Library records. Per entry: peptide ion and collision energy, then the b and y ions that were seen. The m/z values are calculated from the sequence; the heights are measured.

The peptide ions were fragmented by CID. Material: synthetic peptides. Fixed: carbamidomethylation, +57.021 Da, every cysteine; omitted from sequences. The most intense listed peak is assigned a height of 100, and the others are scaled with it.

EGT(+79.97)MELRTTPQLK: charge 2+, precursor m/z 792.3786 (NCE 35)
260.197 4 y2
368.085 1 b3
388.255 1 y3
478.798 9 y8^2
485.308 51 y4
543.319 18 y9^2
586.356 9 y5
608.840 100 y10^2
628.168 3 b5
662.784 1 b11^2
687.404 12 y6
699.347 7 y11^2
719.326 3 b12^2
727.857 14 y12^2
741.253 2 b6
843.505 12 y7
956.589 18 y8
1085.631 6 y9
1099.449 3 b9
1216.672 1 y10
1324.560 1 b11
1437.644 4 b12

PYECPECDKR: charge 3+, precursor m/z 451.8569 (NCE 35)
152.111 11 y2^2
175.119 10 y1
209.624 1 y3^2
261.123 15 b2
289.639 16 y4^2
303.214 33 y2
390.166 8 b3
402.687 22 y6^2
418.241 7 y3
482.702 28 y7^2
547.224 100 y8^2
550.197 20 b4
578.271 20 y4
590.226 1 b9^2
628.755 86 y9^2
647.249 2 b5
707.314 2 y5
776.292 4 b6
804.367 24 y6
964.398 3 y7
1051.350 12 b8

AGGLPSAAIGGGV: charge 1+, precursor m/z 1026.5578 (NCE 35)
402.235 3 y5
473.272 3 y6
483.256 4 b6
544.309 3 y7
554.293 14 b7
625.330 30 b8
728.394 100 y9
738.414 56 b9
795.436 22 b10
841.478 9 y10
852.457 23 b11
898.499 9 y11
909.479 50 b12
955.521 5 y12

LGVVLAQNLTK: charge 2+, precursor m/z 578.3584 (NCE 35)
171.113 1 b2
248.160 13 y2
270.181 23 b3
361.245 4 y3
369.250 29 b4
443.771 5 y8^2
475.287 18 y4
482.334 37 b5
493.306 11 y9^2
553.371 19 b6
603.346 33 y5
674.383 100 y6
681.429 10 b7
787.467 85 y7
795.472 3 b8
886.536 43 y8
908.556 17 b9
985.604 2 y9
1009.604 11 b10
1042.625 3 y10

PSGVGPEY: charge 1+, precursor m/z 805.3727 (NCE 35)
242.114 2 b3
311.124 3 y2
341.182 15 b4
398.203 17 b5
408.177 59 y3
465.198 100 y4
495.256 4 b6
564.266 24 y5
621.288 52 y6
624.299 64 b7
708.320 17 y7

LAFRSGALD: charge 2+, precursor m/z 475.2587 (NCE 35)
185.128 22 b2
247.129 21 y2
318.166 2 y3
332.197 3 b3
352.198 11 b7^2
375.187 4 y4
383.198 8 y7^2
408.740 100 b8^2
418.717 8 y8^2
462.219 11 y5
488.298 17 b4
575.330 4 b5
618.321 10 y6
632.352 11 b6
703.389 82 b7
765.389 78 y7
816.473 38 b8
836.426 10 y8

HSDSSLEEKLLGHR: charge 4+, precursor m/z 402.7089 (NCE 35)
156.593 2 y2^2
175.119 6 y1
185.103 3 y3^2
225.098 7 b2
241.645 5 y4^2
257.598 3 b5^2
284.840 4 y7^3
298.187 2 y5^2
312.178 6 y2
314.140 3 b6^2
327.854 6 y8^3
340.125 5 b3
362.235 9 y6^2
365.549 43 y9^3
369.199 31 y3
376.184 2 b10^3
378.662 3 b7^2
394.559 10 y10^3
423.570 4 y11^3
427.157 51 b4
461.912 2 y12^3
478.572 10 b13^3
482.283 87 y4
491.277 100 y8^2
507.230 1 b9^2
514.189 45 b5
547.819 58 y9^2
563.772 25 b10^2
591.336 5 y10^2
595.367 7 y5
620.314 1 b11^2
627.273 10 b6
634.852 3 y11^2
756.316 3 b7
885.358 3 b8
1013.453 2 b9

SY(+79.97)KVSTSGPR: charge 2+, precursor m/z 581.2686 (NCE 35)
272.172 3 y2
302.656 18 y6^2
329.193 10 y3
331.069 32 b2
416.225 33 y4
417.176 3 b7^2
459.164 41 b3
517.273 23 y5
537.753 8 y9^2
558.232 39 b4
604.305 100 y6
645.264 7 b5
703.373 56 y7
746.312 5 b6
831.468 23 y8
833.344 3 b7
890.366 1 b8